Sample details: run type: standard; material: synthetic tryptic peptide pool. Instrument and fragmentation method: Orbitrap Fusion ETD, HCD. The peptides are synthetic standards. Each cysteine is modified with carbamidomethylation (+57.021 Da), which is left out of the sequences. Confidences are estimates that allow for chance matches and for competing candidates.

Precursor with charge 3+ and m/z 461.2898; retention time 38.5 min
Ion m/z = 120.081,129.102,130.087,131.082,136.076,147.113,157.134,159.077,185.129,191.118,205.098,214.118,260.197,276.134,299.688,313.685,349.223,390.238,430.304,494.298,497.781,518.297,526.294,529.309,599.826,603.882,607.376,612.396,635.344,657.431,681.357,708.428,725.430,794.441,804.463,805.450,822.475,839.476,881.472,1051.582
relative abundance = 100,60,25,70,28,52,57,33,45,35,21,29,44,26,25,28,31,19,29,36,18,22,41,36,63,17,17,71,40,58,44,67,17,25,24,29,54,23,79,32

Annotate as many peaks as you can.
  129.102 y1-H2O
  130.087 y1-NH3
  131.082 a2
  147.113 y1
  159.077 b2
  260.197 y2
  313.685 b6^2
  430.304 y4
  529.309 b5
  603.882 y11-NH3^2
  612.396 y11^2
  657.431 y6
  725.430 b7
  839.476 b8

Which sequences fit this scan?
SALRTPVNLAVLK
ID confidence: 99%

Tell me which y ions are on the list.
y1, y2, y4, y6 and y11.